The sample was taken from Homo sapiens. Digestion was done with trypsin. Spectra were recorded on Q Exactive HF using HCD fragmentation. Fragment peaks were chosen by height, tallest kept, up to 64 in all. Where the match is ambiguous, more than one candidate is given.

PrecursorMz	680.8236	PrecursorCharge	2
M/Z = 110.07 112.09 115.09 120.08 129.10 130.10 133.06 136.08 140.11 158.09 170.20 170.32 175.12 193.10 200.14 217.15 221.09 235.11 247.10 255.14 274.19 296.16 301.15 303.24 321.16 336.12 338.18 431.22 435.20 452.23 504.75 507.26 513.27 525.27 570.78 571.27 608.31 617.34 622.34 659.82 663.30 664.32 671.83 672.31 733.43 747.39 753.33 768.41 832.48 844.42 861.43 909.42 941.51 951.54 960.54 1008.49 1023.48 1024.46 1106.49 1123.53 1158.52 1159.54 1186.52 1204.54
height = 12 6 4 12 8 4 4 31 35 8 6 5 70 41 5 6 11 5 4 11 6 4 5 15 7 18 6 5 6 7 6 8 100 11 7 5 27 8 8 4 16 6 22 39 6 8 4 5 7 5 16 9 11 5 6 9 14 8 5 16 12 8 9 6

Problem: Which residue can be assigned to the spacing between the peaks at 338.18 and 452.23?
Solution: Gap of 114.05 observed, consistent with residue mass 114.04 for asparagine (N).

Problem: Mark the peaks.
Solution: 175.12 y1; 338.18 y2; 452.23 y3; 608.31 y5; 513.27 y8^2+; 570.78 y9^2+; 221.09 b2; 336.12 b3; 753.33 b6; 909.42 b8; 1023.48 b9; 1186.52 b10; 158.09 y1-NH3; 321.16 y2-NH3; 435.20 y3-NH3; 747.39 y6-NH3; 861.43 y7-NH3; 431.22 y7-NH3^2+; 1008.49 y8-NH3; 504.75 y8-NH3^2+; 1123.53 y9-NH3; 193.10 a2; 671.83 parent-H2O^2+; 672.31 parent-NH3^2+; 112.09 imm. R-NH3; 120.08 imm. F; 136.08 imm. Y

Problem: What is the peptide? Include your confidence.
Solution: {"GYDFNRGVNYR": "very strong, 99%"}

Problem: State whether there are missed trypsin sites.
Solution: Missed cleavages: 1; C-terminal to R6.